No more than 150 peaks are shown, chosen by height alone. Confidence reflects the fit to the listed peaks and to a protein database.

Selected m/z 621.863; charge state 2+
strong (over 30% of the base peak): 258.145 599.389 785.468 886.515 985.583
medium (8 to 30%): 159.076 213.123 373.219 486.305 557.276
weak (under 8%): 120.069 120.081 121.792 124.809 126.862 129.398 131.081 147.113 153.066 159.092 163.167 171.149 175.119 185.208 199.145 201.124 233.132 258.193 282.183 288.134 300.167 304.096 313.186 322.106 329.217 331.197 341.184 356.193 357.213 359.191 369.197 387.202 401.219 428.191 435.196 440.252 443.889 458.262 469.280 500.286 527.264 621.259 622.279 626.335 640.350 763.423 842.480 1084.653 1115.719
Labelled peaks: 175.12 y(1)+, 373.22 y(3)+, 486.31 y(4)+, 599.39 y(5)+, 785.47 y(6)+, 886.52 y(7)+, 985.58 y(8)+, 1084.65 y(9)+, 159.08 b(2)+, 258.15 b(3)+, 357.21 b(4)+, 458.26 b(5)+, 356.19 y(3)-NH3+, 469.28 y(4)-NH3+, 440.25 b(5)-H2O+, 626.34 b(6)-H2O+, 131.08 a(2)+, 329.22 a(4)+, 171.15 internal-VV-CO, 199.15 internal-VV, 201.12 internal-VT, 288.13 internal-TW, 387.20 internal-VTW, 401.22 internal-TWL, 500.29 internal-VTWL, 159.09 imm(W)
Interpretation: SAVVTWLLPTR
Chance of being right: 99%
Modified residues: none
Explained intensity: 87%
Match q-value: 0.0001
From protein: GATA zinc finger domain-containing protein 1 (LOC113506521, A0A7E5WXC1)
Organism: Trichoplusia ni
Measured neutral mass: 1241.711 Da
Residues whose order the peaks leave open: S1-A2, P9-T10

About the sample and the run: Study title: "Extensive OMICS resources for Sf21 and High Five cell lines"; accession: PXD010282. The study covers Spodoptera frugiperda and Trichoplusia ni. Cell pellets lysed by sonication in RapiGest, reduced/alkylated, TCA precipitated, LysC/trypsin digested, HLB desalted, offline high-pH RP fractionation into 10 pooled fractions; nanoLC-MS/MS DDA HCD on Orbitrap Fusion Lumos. Digestion enzyme: trypsin. These are deconvoluted peaks, so an ion of higher charge, the precursor included, can appear at its 1+ m/z.